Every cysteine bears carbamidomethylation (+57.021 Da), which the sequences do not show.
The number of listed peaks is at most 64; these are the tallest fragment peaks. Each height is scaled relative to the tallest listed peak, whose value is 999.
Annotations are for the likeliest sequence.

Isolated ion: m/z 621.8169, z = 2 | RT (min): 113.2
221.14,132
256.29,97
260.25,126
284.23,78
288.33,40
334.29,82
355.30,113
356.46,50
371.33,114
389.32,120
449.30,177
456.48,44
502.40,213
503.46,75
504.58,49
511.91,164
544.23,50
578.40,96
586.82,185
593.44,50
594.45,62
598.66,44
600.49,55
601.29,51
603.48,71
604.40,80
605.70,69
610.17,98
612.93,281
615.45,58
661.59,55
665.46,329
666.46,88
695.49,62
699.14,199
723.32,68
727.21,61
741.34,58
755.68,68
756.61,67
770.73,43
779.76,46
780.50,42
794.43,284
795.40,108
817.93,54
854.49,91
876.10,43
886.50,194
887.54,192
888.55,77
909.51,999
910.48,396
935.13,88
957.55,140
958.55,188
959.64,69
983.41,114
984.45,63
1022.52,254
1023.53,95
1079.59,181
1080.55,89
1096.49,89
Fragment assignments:
221.14,b2
260.25,y2
334.29,b3
389.32,y3
449.30,b4
502.40,y4
503.46,y4+i
511.91,y8^2
578.40,b5
612.93,precursor-H2O^2
665.46,y5
666.46,y5+i
723.32,b6-H2O
741.34,b6
794.43,y6
795.40,y6+i
854.49,b7
909.51,y7
910.48,y7+i
983.41,b8
984.45,b8+i
1022.52,y8
1023.53,y8+i
1079.59,y9
1080.55,y9+i
1096.49,b9
First choice: YGIDEYLEIK
ID confidence: confident
Alternative assignments: none
Chemical formula: C58H87N11O19
Calculated monoisotopic mass: 1241.6180 Da
Explained intensity: 60%
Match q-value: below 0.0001
Stretches of unproven order: none

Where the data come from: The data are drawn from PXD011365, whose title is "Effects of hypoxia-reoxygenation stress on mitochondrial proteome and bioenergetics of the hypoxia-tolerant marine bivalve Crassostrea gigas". The origin of the sample is Magallana gigas. The protease used was trypsin. Which fragmentation method? CID. Low-resolution MS/MS; allow 0.5 m/z on fragment masses.